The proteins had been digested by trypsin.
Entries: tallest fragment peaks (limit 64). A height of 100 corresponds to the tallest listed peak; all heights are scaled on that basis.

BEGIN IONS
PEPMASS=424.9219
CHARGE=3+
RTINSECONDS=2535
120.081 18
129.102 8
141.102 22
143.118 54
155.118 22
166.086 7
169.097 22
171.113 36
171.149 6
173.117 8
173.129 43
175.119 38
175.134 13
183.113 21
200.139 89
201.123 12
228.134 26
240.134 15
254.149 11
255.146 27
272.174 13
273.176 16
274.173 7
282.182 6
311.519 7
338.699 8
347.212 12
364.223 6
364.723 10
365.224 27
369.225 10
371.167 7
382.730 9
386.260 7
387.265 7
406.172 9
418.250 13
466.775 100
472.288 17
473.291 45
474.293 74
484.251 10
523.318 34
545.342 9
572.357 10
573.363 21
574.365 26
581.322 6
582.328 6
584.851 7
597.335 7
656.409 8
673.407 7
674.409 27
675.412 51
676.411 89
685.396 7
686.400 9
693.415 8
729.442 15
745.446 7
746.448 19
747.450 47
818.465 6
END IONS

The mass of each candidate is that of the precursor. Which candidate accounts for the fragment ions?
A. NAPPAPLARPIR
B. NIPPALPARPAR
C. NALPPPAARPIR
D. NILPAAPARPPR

Choose D, NILPAAPARPPR. b and y ions matched: 1 for A, 3 for B, 1 for C and 10 for D.

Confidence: 0.99
Peak identities: 466.775 y9++, 200.139 a2+, 175.119 y1+, 523.318 y10++, 255.146 y2-NH3+, 228.134 b2+, 240.134 PAA internal, 418.250 y8++, 272.174 y2+, 347.212 y6++, 369.225 y3+, 382.730 y7++, 693.415 y6+, 338.699 y6-NH3++, 311.519 y9+++, 282.182 LPA internal, 818.465 y8-NH3+